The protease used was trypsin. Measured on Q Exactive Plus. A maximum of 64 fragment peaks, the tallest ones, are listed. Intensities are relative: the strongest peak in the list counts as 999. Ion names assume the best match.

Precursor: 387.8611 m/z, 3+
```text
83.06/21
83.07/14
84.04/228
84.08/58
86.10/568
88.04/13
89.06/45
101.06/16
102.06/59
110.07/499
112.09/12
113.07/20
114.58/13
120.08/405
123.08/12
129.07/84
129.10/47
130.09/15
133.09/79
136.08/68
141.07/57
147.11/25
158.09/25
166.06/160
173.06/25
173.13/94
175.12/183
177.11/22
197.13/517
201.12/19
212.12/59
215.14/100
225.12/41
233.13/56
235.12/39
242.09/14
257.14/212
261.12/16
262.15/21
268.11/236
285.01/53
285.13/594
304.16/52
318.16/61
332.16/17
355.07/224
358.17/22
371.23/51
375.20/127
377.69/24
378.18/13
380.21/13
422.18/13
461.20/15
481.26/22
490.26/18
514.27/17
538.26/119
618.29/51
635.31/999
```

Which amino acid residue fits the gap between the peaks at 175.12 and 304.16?
The gap is 129.04, which matches glutamate (E), residue mass 129.04.

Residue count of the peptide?
Its length is 9 residues.

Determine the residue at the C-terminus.
R, arginine.

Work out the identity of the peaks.
175.12 → y1
304.16 → y2
375.20 → y3
538.26 → y4
635.31 → y5
318.16 → y5^2
158.09 → y1-NH3
358.17 → y3-NH3
261.12 → y4-NH3^2
618.29 → y5-NH3
377.69 → y6-H2O^2
225.12 → b2-H2O
102.06 → a1
215.14 → a2
235.12 → internal HP
257.14 → internal FH-CO
285.13 → internal FH
332.16 → internal PYA
461.20 → internal PYAE
84.04 → E-H2O immonium
86.10 → L/I immonium
110.07 → H immonium
112.09 → R-NH3 immonium
120.08 → F immonium
136.08 → Y immonium

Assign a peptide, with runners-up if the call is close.
ELFHPYAER
Reliability: 99%

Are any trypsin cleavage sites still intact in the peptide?
No missed cleavages.